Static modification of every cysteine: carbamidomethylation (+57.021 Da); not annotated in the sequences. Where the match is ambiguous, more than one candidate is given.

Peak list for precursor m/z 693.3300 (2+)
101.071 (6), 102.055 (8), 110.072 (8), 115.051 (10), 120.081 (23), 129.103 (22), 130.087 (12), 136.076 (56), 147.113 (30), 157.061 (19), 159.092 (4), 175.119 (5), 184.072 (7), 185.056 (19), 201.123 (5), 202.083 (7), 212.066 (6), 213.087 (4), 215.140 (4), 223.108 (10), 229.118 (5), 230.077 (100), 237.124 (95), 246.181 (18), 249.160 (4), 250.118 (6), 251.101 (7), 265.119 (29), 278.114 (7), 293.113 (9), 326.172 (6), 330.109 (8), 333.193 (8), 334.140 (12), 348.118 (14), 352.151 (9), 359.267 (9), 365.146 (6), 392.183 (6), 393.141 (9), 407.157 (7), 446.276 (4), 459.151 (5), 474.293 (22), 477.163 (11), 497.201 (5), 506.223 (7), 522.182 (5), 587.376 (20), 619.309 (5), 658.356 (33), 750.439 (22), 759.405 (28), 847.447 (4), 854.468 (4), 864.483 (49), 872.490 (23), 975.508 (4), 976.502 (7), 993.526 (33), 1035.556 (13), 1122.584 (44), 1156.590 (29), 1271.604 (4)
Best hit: NN[Deamidated]YENYIDIVK
How sure: tentative
Lower-ranked matches: N[Deamidated]NYENYIDIVK, speculative
Protein: Polynucleotide 5'-hydroxyl-kinase NOL9 (NOL9, Q5SY16) | Neutral mass: 1384.645 Da
Peak assignments for the leading candidate: imm(E) at 102.055; y1-H2O at 129.103; y1-NH3 at 130.087; imm(Y) at 136.076; y1 at 147.113; int ID-CO at 201.123; a2 at 202.083; b2-H2O at 212.066; int ID at 229.118; b2 at 230.077; y2 at 246.181; int NY-CO at 250.118; int YE-CO at 265.119; int NY at 278.114; int YE at 293.113; y3 at 359.267; a3 at 365.146; int YID at 392.183; b3 at 393.141; int YEN at 407.157; y4 at 474.293; int NYID at 506.223; b4 at 522.182; y5 at 587.376; y6 at 750.439; y7 at 864.483; y8-H2O at 975.508; y8-NH3 at 976.502; y8 at 993.526; y9 at 1156.590

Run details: Sampled organism(s): Homo sapiens. Experimental condition: strain: MCF7; material: cell line. Proteins were subjected to digestion with trypsin. Fragmented using HCD.